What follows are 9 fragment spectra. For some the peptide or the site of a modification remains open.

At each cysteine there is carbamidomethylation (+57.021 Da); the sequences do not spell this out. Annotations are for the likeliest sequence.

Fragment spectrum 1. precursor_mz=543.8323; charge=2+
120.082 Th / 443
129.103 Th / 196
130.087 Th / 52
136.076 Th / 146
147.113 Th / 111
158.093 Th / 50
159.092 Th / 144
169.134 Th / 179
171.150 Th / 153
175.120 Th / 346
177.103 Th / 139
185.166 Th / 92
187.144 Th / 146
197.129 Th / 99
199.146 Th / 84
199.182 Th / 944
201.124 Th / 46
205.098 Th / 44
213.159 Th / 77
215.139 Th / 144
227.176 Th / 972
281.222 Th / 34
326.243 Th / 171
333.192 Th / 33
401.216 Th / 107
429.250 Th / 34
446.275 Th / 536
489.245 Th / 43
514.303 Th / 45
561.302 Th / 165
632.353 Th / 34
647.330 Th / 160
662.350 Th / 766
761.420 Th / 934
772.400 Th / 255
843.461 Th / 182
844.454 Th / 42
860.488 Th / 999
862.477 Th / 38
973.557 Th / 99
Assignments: 175.120: y1, 446.275: y4, 561.302: y5, 662.350: y6, 761.420: y7, 860.488: y8, 227.176: b2, 326.243: b3, 158.093: y1-NH3, 429.250: y4-NH3, 843.461: y8-NH3, 199.182: a2, 171.150: internal-VV-CO, 185.166: internal-LV-CO, 187.144: internal-TL-CO, 197.129: internal-TL-H2O, 199.146: internal-VV, 201.124: internal-VT, 213.159: internal-LV, 215.139: internal-TL
Candidate: LLVVTDGTLR
Posterior probability: 0.99
Elemental formula: C48H87N13O15
Theoretical neutral mass: 1085.6445 Da
Intensity explained: 75%
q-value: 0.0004
Precursor neutral mass: 1085.650 Da

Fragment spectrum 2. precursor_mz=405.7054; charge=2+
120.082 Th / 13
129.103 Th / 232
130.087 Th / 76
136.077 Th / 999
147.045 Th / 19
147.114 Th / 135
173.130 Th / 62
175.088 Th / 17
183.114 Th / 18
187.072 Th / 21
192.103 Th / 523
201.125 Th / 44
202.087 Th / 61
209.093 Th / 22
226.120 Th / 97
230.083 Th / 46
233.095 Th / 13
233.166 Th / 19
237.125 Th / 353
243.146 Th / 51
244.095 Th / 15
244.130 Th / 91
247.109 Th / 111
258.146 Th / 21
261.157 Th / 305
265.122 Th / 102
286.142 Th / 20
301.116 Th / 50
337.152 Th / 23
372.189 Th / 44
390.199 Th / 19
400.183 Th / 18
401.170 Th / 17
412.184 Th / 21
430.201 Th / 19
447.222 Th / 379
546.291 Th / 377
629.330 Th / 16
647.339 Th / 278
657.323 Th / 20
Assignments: 147.114: y1, 261.157: y2, 390.199: y3, 447.222: y4, 546.291: y5, 647.339: y6, 265.122: b2, 129.103: y1-H2O, 130.087: y1-NH3, 243.146: y2-H2O, 244.130: y2-NH3, 372.189: y3-H2O, 629.330: y6-H2O, 247.109: b2-H2O, 237.125: a2, 173.130: internal-TV-CO, 183.114: internal-TV-H2O, 187.072: internal-GE, 201.125: internal-TV, 244.095: internal-EN, 258.146: internal-TVG, 286.142: internal-VGE, 301.116: internal-GEN, 400.183: internal-VGEN, 136.077: imm. Y
Candidate: YTVGENK
Posterior probability: 0.99
Elemental formula: C35H55N9O13
Theoretical neutral mass: 809.3919 Da
Intensity explained: 80%
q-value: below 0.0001
Precursor neutral mass: 809.396 Da

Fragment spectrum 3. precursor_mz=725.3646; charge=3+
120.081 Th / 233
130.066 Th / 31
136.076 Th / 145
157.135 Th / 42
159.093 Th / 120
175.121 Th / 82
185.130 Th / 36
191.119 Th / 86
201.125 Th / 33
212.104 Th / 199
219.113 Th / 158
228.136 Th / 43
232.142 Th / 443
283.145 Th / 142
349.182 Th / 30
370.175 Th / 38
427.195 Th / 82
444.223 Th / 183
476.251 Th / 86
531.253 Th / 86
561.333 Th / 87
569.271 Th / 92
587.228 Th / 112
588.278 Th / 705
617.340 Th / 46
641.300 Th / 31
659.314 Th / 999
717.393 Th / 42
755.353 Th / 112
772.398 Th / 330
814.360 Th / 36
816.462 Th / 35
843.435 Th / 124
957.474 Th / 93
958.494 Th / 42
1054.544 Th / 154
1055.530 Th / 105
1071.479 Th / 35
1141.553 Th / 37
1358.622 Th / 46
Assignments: 175.121: y1, 232.142: y2, 444.223: y4, 531.253: y5, 588.278: y6, 659.314: y7, 772.398: y8, 843.435: y9, 957.474: y10, 1054.544: y11, 1141.553: y12, 1358.622: y14, 219.113: b2, 476.251: b5, 717.393: b8, 816.462: b9, 427.195: y4-NH3, 641.300: y7-H2O, 191.119: a2, 157.135: internal-AL-CO, 185.130: internal-AL, 201.125: internal-LS, 212.104: internal-PN, 228.136: internal-GIG, 370.175: internal-SPNA, 120.081: imm. F
Candidate: FALSGIGAVGCSPNALAGSPDGR
Posterior probability: 0.99
Elemental formula: C92H148N28O31S
Theoretical neutral mass: 2173.0586 Da
Intensity explained: 80%
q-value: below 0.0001
Precursor neutral mass: 2173.072 Da

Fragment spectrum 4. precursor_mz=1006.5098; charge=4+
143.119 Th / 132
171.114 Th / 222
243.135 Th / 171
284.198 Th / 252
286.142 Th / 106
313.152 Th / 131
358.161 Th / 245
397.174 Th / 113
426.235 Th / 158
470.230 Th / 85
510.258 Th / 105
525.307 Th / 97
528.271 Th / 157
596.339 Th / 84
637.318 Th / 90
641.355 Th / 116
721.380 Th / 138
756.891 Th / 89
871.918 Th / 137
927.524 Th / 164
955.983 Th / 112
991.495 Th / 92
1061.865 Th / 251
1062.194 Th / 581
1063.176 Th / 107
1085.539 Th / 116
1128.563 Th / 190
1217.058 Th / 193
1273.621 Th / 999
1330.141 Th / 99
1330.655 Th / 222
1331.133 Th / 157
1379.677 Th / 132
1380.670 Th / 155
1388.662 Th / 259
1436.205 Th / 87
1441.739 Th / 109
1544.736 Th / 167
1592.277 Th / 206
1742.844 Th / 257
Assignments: 1273.621: y10, 637.318: y10 2+, 1388.662: y11, 1544.736: y13, 1742.844: y15, 871.918: y15 2+, 1217.058: y21 2+, 1330.141: y23 2+, 1379.677: y24 2+, 1436.205: y25 2+, 1592.277: y29 2+, 1061.865: y29 3+, 1085.539: y30 3+, 171.114: b2, 284.198: b3, 528.271: b5, 641.355: b6, 510.258: b5-H2O, 143.119: a2, 243.135: internal-LE, 286.142: internal-DLG, 313.152: internal-NPT, 358.161: internal-LED, 426.235: internal-PSGAI, 470.230: internal-PTGVD, 525.307: internal-PSGAIV, 1062.194: y29 3+ isotope
Candidate: GLLEDLGAAPSGAIVLLHACAHNPTGVDPTSEQWEQIR
Posterior probability: 0.90
Elemental formula: C175H276N50O57S
Theoretical neutral mass: 4021.9956 Da
Intensity explained: 76%
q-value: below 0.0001
Precursor neutral mass: 4022.010 Da

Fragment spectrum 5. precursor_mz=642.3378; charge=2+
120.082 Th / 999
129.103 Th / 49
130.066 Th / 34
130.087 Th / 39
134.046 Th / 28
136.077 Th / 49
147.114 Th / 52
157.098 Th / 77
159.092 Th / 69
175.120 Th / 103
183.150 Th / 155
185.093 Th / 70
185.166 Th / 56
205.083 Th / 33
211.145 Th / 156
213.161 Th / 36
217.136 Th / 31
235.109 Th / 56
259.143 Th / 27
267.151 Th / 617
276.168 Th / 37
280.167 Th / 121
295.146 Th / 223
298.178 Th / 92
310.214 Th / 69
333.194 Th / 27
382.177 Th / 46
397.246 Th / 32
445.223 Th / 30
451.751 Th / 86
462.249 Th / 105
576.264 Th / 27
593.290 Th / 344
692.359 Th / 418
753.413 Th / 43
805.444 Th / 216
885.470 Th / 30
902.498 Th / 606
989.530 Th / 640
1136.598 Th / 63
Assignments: 175.120: y1, 276.168: y2, 462.249: y3, 593.290: y4, 692.359: y5, 805.444: y6, 902.498: y7, 451.751: y7 2+, 989.530: y8, 1136.598: y9, 295.146: b2, 382.177: b3, 259.143: y2-NH3, 445.223: y3-NH3, 576.264: y4-NH3, 885.470: y7-NH3, 267.151: a2, 157.098: internal-SP-CO, 183.150: internal-PL-CO, 185.093: internal-SP, 185.166: internal-LV-CO, 211.145: internal-PL, 213.161: internal-LV, 235.109: internal-FS, 280.167: internal-SPL-H2O, 298.178: internal-SPL, 310.214: internal-PLV, 397.246: internal-SPLV, 120.082: imm. F, 159.092: imm. W
Candidate: FFSPLVMWTR
Posterior probability: 0.99
Elemental formula: C63H90N14O13S
Theoretical neutral mass: 1282.6533 Da
Intensity explained: 94%
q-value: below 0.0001
Precursor neutral mass: 1282.661 Da

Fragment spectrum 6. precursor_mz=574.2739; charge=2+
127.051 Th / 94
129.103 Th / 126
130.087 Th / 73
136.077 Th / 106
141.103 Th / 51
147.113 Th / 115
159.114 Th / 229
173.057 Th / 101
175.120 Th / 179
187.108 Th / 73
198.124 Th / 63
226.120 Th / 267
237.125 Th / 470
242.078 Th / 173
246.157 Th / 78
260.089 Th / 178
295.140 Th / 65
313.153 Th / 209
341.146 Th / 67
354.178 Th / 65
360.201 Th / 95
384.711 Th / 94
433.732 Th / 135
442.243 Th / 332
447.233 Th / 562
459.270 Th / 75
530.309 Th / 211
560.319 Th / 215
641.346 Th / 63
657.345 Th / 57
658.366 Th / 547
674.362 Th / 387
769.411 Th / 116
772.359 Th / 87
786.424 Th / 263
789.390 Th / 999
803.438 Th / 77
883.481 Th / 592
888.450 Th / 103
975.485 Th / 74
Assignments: 175.120: y1, 246.157: y2, 360.201: y3, 447.233: y4, 560.319: y5, 674.362: y6, 789.390: y7, 888.450: y8, 975.485: y9, 173.057: b2, 260.089: b3, 772.359: y7-NH3, 242.078: b3-H2O, 341.146: b4-H2O, 159.114: internal-SV-CO, 187.108: internal-SV
Candidate: GDSVDNLSNAR
Posterior probability: 0.99
Elemental formula: C44H74N16O20
Theoretical neutral mass: 1146.5265 Da
Intensity explained: 46%
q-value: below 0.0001
Precursor neutral mass: 1146.533 Da

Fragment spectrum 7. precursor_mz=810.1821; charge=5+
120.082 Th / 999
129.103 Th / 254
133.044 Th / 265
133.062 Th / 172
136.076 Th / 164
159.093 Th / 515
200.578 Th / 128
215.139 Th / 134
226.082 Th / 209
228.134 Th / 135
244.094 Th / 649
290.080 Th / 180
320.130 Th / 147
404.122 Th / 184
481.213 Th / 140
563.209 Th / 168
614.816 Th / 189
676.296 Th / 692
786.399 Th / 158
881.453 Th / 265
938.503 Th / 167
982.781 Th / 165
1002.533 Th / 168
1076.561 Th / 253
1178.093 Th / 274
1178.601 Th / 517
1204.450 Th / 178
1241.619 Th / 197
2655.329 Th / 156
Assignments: 1241.619: y10, 881.453: y15 2+, 1002.533: y17 2+, 1178.093: y20 2+, 2655.329: y22, 244.094: b2, 563.209: b5, 676.296: b6, 129.103: y1-H2O, 226.082: b2-H2O, 228.134: internal-IN, 290.080: internal-CE, 320.130: internal-TM[+15.9949]A, 404.122: internal-CEN, 120.082: imm. F, 133.044: imm. C(cam), 159.093: imm. W, 1178.601: y20 2+ isotope
Candidate: DQTM[+15.9949]ALINEACENWGFFEIVNHGLPHDLM[+15.9949]DKIEK
Posterior probability: 0.60
Other candidates: something unlisted (0.40)
Precursor neutral mass: 4045.874 Da

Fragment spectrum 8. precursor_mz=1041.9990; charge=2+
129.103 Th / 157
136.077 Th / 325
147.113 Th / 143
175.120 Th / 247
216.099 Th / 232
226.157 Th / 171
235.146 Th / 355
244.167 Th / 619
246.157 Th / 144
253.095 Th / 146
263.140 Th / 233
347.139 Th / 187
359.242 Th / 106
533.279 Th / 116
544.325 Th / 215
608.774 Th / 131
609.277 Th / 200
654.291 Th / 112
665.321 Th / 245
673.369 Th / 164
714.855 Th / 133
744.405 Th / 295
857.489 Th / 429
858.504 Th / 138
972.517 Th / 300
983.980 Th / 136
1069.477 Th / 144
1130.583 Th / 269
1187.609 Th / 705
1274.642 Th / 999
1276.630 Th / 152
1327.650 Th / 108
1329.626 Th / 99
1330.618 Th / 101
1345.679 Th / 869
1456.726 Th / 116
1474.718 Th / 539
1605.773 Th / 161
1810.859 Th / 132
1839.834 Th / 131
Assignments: 175.120: y1, 246.157: y2, 359.242: y3, 544.325: y5, 673.369: y6, 744.405: y7, 857.489: y8, 972.517: y9, 1130.583: y11, 1187.609: y12, 1274.642: y13, 1345.679: y14, 1474.718: y15, 1605.773: y16, 263.140: b2, 609.277: b5, 1456.726: y15-H2O, 235.146: a2, 216.099: internal-TN, 347.139: internal-TNM, 136.077: imm. Y
Candidate: YVTNMEASGSADLAENALAR
Posterior probability: 0.99
Elemental formula: C86H139N25O33S
Theoretical neutral mass: 2081.9688 Da
Intensity explained: 70%
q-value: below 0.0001
Precursor neutral mass: 2081.983 Da

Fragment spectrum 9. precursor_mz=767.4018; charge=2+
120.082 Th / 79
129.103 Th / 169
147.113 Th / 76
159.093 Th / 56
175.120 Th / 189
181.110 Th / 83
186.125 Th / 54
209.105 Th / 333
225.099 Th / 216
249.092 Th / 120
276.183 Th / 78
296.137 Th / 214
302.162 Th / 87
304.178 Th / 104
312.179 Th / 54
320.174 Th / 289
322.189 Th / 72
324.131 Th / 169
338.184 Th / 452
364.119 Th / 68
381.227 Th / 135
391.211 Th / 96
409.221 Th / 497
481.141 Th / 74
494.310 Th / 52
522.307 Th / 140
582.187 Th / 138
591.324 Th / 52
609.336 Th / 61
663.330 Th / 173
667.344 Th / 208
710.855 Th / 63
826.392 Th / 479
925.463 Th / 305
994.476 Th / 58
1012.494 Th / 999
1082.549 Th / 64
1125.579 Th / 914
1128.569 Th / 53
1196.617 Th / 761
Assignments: 175.120: y1, 663.330: y5, 826.392: y6, 925.463: y7, 1012.494: y8, 1125.579: y9, 1196.617: y10, 667.344: y11 2+, 710.855: y12 2+, 338.184: b3, 409.221: b4, 522.307: b5, 609.336: b6, 994.476: y8-H2O, 320.174: b3-H2O, 391.211: b4-H2O, 591.324: b6-H2O, 381.227: a4, 494.310: a5, 181.110: internal-HA-CO, 209.105: internal-HA, 225.099: internal-SH, 296.137: internal-SHA, 322.189: internal-HAL
Candidate: ISHALSVYSCQIR
Posterior probability: 0.99
Elemental formula: C66H108N20O20S
Theoretical neutral mass: 1532.7769 Da
Intensity explained: 83%
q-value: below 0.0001
Precursor neutral mass: 1532.789 Da

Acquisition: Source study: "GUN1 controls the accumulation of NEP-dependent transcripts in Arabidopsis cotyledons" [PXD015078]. The sample was taken from Arabidopsis thaliana. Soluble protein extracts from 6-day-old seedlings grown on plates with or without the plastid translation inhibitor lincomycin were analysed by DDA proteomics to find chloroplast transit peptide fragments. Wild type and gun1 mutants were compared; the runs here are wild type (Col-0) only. The protease used was trypsin. The experiment used Q Exactive as its mass spectrometer.